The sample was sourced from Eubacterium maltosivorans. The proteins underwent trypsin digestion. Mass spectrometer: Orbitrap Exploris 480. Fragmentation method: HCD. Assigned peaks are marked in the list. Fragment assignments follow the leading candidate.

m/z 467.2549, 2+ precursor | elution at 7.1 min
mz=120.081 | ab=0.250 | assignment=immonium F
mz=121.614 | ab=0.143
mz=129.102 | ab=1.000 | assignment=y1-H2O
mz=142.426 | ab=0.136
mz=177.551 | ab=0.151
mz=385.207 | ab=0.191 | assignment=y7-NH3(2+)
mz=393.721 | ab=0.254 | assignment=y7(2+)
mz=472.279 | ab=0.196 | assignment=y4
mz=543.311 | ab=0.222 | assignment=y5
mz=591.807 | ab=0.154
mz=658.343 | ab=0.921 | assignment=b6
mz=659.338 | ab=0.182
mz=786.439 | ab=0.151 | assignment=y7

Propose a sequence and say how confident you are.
{"FKDAPVEK": "99%"}

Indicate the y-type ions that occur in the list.
y4, y5 and y7.